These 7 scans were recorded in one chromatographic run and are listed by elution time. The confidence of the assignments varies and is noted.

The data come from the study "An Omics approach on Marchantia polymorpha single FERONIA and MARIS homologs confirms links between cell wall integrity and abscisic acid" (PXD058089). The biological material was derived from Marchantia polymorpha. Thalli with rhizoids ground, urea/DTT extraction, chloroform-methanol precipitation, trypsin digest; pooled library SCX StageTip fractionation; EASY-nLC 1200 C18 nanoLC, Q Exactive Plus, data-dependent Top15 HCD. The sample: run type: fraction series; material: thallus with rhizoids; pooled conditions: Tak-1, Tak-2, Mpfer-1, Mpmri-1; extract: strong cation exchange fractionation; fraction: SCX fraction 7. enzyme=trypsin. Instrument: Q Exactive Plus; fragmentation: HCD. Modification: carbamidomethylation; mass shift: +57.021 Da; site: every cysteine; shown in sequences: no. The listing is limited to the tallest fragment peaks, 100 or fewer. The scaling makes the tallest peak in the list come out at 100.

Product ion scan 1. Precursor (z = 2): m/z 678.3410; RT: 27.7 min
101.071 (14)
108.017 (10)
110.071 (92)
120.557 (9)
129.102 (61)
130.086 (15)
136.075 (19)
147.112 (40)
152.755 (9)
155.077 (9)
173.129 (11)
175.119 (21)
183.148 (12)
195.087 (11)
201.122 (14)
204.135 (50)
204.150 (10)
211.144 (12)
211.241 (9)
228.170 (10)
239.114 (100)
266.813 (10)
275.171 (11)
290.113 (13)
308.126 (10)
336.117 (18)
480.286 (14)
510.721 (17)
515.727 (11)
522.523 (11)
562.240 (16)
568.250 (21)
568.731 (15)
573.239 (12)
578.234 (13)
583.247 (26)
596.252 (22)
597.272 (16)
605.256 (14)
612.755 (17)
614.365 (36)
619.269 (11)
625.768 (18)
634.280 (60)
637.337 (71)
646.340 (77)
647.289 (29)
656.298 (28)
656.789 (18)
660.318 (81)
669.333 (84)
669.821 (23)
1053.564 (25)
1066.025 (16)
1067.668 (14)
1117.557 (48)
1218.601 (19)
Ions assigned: imm H at 110.071; y_1-H2O at 129.102; y_1-NH3 at 130.086; y_1 at 147.112; y_2 at 204.135; b_2 at 239.114; y_3 at 275.171; p-CH4SO++ at 646.340; p-H2O++ at 669.333; p-NH3++ at 669.821; y_12-CH4SO at 1053.564; y_12 at 1117.557; y_13 at 1218.601
ID: HTGPGVLSM[Oxidation]ANAGK, probability 90%
Mass error: +0.8 ppm
Protein: Peptidyl-prolyl cis-trans isomerase (AXG93_3932s1030, A0A176VHH1)

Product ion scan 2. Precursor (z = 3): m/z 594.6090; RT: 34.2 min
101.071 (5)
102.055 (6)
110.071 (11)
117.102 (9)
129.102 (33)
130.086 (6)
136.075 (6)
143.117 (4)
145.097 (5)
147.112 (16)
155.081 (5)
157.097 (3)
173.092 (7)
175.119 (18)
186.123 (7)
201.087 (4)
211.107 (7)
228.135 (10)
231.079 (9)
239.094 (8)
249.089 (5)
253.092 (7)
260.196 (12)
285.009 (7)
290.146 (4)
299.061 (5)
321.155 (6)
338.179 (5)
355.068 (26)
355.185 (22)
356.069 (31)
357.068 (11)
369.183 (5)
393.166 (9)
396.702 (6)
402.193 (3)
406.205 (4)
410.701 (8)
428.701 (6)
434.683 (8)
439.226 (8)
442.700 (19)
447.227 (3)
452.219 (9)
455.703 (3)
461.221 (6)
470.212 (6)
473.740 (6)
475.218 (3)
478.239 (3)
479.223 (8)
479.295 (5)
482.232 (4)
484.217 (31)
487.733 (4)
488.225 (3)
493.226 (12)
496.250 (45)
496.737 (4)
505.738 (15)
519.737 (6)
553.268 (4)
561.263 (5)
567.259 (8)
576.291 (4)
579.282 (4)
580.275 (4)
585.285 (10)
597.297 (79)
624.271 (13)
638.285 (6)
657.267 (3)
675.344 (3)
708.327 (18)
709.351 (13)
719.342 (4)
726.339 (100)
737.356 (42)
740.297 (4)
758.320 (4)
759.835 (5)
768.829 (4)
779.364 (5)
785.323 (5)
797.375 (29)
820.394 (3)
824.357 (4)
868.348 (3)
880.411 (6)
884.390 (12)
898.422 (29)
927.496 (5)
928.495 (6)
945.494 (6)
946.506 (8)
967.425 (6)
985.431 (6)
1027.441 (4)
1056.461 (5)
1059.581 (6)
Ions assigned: imm Q at 101.071; imm E at 102.055; imm H at 110.071; imm Y at 136.075; internal TA-CO at 145.097; internal TA-H2O at 155.081; internal TA at 173.092; y_1 at 175.119; internal AE at 201.087; b_2-NH3 at 211.107; b_2 at 228.135; internal M[Oxidation]T-H2O at 231.079; internal M[Oxidation]T at 249.089; internal DH at 253.092; y_5-H2O++ at 290.146; y_2-NH3 at 321.155; y_2 at 338.179; b_7++ at 369.183; y_3 at 439.226; b_8++ at 442.700; y_4-H2O at 478.239; y_4-NH3 at 479.223; b_9-H2O++ at 484.217; b_9++ at 493.226; y_4 at 496.250; b_10-H2O++ at 519.737; b_5 at 567.259; y_5-H2O at 579.282; y_5-NH3 at 580.275; y_5 at 597.297; b_6 at 624.271; y_6-H2O at 708.327; b_7-H2O at 719.342; y_6 at 726.339; b_7 at 737.356; y_14-H2O++ at 768.829; y_7-H2O at 779.364; y_7 at 797.375; b_8-CH4SO at 820.394; y_8-H2O at 880.411; b_8 at 884.390; y_8 at 898.422; b_9-H2O at 967.425; b_9 at 985.431; y_9-H2O at 1027.441; b_10 at 1056.461
ID: VQDHSGIM[Oxidation]TAETGTYR, probability 99%
Mass error: +0.1 ppm
Protein: non-specific serine/threonine protein kinase (AXG93_163s1400, A0A176VD59)

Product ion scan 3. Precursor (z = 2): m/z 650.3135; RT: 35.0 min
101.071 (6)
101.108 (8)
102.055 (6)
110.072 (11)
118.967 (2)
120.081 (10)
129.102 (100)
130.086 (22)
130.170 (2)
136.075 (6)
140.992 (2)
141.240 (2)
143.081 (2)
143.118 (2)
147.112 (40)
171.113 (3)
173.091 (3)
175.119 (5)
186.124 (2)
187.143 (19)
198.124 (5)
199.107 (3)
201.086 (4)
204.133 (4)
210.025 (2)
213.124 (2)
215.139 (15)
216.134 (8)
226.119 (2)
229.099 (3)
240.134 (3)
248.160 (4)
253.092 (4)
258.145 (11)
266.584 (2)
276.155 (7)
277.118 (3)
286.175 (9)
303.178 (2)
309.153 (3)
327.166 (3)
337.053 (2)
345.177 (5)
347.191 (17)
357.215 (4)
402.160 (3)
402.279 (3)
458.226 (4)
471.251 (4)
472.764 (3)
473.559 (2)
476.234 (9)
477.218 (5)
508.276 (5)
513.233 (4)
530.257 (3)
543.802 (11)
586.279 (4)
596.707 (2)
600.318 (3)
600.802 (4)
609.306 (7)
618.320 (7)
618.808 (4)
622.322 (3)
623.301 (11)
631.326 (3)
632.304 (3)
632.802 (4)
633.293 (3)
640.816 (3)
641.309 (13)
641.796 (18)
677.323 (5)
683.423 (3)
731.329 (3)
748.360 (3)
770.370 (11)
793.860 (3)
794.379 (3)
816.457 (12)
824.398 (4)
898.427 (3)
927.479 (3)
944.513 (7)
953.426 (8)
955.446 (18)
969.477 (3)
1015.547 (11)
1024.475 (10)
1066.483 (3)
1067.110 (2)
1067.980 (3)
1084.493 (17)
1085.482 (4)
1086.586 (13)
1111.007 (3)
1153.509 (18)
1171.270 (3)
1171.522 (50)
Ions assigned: imm Q at 101.071; a_1 at 101.108; imm E at 102.055; imm F at 120.081; y_1-H2O at 129.102; y_1-NH3 at 130.086; y_1 at 147.112; internal EA-CO at 173.091; b_2-H2O at 198.124; b_2-NH3 at 199.107; internal EA at 201.086; b_2 at 216.134; y_2-H2O at 258.145; y_2 at 276.155; internal FE at 277.118; b_3-H2O at 327.166; b_3 at 345.177; y_3 at 347.191; internal SEGQ at 402.160; y_4-H2O at 458.226; y_4 at 476.234; b_8++ at 477.218; b_5-NH3 at 513.233; b_5 at 530.257; y_5 at 623.301; p-H2O++ at 641.309; p-NH3++ at 641.796; b_6 at 677.323; y_6 at 770.370; b_7 at 824.398; y_7 at 898.427; b_8 at 953.426; y_8 at 955.446; b_9 at 1024.475; y_9-H2O at 1066.483; y_9 at 1084.493; b_10 at 1153.509; y_10 at 1171.522
ID: KSEGQFFEAEK, probability 99%
Mass error: -1.4 ppm
Protein: Large ribosomal subunit protein uL6 N-terminal domain-containing protein (AXG93_4421s1160, A0A176WI35)

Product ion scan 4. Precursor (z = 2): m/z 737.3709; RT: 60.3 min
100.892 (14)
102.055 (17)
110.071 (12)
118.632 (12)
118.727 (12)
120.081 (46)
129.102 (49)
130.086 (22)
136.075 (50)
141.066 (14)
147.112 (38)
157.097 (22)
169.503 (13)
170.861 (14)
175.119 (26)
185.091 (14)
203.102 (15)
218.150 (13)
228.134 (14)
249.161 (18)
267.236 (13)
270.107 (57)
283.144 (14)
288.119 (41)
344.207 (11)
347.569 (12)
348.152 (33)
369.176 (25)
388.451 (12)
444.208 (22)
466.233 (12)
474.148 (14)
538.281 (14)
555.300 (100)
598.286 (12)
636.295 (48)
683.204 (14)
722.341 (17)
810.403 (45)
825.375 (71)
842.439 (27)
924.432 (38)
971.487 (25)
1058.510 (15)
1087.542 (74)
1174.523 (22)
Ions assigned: imm E at 102.055; a_2 at 129.102; b_2 at 157.097; y_1 at 175.119; b_3 at 228.134; y_4-NH3 at 538.281; y_4 at 555.300; y_7 at 842.439; y_8 at 971.487; y_9 at 1058.510
ID: VGASTSETSVPPWR, probability 99%
Mass error: +0.9 ppm
Protein: Uncharacterized protein (AXG93_2015s1320, A0A176W429)

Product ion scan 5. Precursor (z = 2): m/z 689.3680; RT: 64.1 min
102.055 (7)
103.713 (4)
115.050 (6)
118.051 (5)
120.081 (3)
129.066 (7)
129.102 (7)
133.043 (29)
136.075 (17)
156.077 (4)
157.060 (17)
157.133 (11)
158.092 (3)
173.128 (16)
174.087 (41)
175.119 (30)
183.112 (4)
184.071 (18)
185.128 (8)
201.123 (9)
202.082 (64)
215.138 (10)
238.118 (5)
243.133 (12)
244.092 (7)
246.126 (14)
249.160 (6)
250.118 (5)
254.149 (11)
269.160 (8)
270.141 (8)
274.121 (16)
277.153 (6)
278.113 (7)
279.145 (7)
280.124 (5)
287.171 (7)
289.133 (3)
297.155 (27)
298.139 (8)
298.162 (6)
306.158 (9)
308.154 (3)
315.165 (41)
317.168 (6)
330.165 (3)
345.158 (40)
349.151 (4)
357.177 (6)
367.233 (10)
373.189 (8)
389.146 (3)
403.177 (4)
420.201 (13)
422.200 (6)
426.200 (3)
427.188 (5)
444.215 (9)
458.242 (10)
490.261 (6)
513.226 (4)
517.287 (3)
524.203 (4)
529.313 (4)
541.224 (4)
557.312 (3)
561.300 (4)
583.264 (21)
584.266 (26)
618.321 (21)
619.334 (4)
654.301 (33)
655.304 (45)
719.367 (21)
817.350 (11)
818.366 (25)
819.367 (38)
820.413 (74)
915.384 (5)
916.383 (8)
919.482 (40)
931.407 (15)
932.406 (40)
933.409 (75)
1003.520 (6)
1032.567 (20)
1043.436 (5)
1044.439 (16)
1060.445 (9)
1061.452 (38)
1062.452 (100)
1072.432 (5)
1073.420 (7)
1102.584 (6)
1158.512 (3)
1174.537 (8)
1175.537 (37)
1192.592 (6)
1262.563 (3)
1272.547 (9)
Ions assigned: none made
ID: unknown
Seems to contain ions of: NSLENYAYNMR/2 at m/z 687.81, with y_1 at 175.119; b_2 at 202.082; y_2 at 306.158; b_3 at 315.165; y_3 at 420.201; y_4 at 583.264; y_5 at 654.301; y_7 at 931.407; y_8 at 1060.445

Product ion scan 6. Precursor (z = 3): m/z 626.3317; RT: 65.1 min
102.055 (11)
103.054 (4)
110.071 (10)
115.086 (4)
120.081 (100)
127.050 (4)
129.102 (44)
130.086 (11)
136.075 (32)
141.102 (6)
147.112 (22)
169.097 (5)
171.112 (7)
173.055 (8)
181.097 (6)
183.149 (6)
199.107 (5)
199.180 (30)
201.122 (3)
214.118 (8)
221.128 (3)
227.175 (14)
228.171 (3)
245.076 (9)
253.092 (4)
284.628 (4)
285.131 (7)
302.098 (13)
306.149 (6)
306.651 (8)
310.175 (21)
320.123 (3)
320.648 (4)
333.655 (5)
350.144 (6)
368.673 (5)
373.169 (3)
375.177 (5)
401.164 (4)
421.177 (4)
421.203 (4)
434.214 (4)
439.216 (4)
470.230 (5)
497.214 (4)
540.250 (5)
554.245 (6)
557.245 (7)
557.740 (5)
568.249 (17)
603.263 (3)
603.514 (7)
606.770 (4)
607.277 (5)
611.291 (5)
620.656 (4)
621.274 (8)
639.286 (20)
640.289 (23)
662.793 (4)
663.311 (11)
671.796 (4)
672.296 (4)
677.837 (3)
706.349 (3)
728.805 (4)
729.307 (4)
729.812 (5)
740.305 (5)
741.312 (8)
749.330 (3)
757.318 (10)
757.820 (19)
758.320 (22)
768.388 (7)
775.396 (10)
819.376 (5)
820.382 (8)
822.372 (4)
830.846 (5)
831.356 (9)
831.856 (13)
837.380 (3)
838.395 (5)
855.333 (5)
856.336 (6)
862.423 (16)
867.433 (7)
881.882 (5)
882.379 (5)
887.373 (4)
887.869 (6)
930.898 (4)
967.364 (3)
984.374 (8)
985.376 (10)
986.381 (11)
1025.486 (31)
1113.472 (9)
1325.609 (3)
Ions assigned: none made
ID: none found
Seems to contain ions of: APDHFAPTFGDEVKEDGEDEYK/4 at m/z 624.78, with y_1 at 147.112; b_2 at 169.097; y_2 at 310.175; y_3 at 439.216; y_4 at 554.245; b_5 at 568.249; b_6 at 639.286; y_6 at 740.305; y_7 at 855.333; y_8 at 984.374

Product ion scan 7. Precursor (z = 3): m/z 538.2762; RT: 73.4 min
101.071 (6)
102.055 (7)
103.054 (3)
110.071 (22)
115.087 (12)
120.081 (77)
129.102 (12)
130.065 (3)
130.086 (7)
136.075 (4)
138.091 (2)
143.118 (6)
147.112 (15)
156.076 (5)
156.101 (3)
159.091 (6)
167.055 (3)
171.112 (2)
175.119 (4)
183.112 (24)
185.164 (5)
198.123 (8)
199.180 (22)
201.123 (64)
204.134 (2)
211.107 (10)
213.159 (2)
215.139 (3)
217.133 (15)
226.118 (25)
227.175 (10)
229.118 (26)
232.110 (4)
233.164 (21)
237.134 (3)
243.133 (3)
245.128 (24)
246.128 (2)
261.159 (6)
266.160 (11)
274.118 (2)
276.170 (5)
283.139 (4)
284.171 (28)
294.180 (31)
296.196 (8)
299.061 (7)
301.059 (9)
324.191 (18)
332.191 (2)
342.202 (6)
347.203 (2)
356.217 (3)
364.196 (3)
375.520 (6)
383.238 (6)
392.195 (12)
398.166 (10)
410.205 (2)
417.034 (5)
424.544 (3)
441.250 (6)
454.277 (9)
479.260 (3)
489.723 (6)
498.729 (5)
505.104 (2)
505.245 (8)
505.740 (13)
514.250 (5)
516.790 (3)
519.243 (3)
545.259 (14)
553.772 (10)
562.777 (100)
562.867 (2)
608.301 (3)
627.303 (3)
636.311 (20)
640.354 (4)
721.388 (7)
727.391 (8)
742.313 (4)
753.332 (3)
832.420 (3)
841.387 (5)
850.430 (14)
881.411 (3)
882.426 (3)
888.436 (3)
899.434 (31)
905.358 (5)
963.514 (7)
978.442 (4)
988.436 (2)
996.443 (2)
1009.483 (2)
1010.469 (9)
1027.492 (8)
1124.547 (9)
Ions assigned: imm Q at 101.071; a_1 at 102.055; imm H at 110.071; imm F at 120.081; y_1-H2O at 129.102; y_1-NH3 at 130.086; internal AV-CO at 143.118; y_1 at 147.112; imm W at 159.091; internal AV at 171.112; internal VI-CO at 185.164; internal PQ-CO at 198.123; a_2 at 201.123; b_2-H2O at 211.107; internal VI at 213.159; internal FP-CO at 217.133; internal PQ at 226.118; b_2 at 229.118; internal IF-CO at 233.164; internal VH at 237.134; internal FP at 245.128; internal IF at 261.159; y_2-H2O at 266.160; internal SW at 274.118; internal PQG at 283.139; y_2 at 284.171; b_3-H2O at 324.191; b_3 at 342.202; y_6++ at 364.196; y_3 at 383.238; internal PQGD at 398.166; y_11+++ at 424.544; y_4 at 454.277; y_9-H2O++ at 505.245; y_9-NH3++ at 505.740; y_9++ at 514.250; y_10-H2O++ at 553.772; y_10++ at 562.777; y_11-H2O++ at 627.303; y_11++ at 636.311; y_5 at 640.354; y_6 at 727.391; y_8 at 899.434; y_9-H2O at 1009.483; y_9-NH3 at 1010.469; y_9 at 1027.492; y_10 at 1124.547
ID: EVIFPQGDSWAVHK, probability 99%
Mass error: +1.4 ppm
Protein: ACT domain-containing protein (AXG93_3491s1010, A0A176VPN1)
Further peaks fit a co-eluting peptide: ILELEFQGK/2 at m/z 538.80, with y_2 at 204.134; b_2 at 227.175; y_3 at 332.191; b_3 at 356.217; y_4 at 479.260; y_5 at 608.301; y_6 at 721.388; y_7 at 850.430; y_8 at 963.514